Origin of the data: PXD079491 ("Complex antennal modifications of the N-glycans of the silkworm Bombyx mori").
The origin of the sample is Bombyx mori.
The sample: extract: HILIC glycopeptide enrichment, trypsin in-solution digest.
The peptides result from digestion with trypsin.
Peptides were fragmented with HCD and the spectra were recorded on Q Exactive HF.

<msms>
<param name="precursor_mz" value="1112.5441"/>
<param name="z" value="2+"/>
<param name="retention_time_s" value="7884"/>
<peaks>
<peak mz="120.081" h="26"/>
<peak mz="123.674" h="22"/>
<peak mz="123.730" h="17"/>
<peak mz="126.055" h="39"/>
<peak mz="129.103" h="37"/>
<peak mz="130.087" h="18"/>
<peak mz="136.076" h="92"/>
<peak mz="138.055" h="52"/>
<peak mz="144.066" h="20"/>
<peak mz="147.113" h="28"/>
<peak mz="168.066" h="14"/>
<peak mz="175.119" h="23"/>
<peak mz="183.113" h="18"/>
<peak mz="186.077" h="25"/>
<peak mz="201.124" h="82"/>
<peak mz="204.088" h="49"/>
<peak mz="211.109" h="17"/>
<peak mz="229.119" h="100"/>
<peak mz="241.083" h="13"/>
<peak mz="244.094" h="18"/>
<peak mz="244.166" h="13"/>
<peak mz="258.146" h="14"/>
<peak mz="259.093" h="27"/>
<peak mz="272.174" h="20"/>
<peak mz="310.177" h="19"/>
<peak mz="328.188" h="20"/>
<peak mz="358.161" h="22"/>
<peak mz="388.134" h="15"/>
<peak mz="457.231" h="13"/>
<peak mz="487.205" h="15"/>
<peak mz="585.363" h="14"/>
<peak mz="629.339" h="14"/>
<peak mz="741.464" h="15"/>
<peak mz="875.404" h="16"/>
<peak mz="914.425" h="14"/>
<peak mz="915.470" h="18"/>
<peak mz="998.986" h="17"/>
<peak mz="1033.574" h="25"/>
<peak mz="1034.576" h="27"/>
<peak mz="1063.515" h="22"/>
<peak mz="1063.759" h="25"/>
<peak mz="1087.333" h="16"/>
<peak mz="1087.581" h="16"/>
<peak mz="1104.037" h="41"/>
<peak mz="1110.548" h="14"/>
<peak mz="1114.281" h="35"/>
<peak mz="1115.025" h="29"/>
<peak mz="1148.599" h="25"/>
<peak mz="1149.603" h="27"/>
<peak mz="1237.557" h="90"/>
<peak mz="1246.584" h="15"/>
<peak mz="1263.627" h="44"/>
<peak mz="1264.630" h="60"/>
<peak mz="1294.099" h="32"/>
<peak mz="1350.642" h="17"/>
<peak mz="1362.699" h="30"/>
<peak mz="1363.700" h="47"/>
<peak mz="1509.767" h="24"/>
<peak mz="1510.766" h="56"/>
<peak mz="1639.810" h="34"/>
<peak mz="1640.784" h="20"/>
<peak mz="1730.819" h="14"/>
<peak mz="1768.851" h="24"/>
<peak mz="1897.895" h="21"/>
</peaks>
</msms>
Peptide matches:
1. EVVEEEFVDDYERPVLEK [99%]
Formula: C99H150N22O36; Cleavages seen: 11 of 17; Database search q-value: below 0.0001
Annotation: 147.113 y1, 585.363 y5, 741.464 y6, 1033.574 y8, 1148.599 y9, 1263.627 y10, 1362.699 y11, 1509.767 y12, 229.119 b2, 328.188 b3, 457.231 b4, 129.103 y1-H2O, 130.087 y1-NH3, 258.146 y2-H2O, 211.109 b2-H2O, 310.177 b3-H2O, 201.124 a2, 1104.037 precursor-NH3++, 358.161 int(VEE), 388.134 int(EEE), 487.205 int(VEEE), 120.081 imm(F), 136.076 imm(Y), 1034.576 y8 13C, 1149.603 y9 13C, 1264.630 y10 13C, 1363.700 y11 13C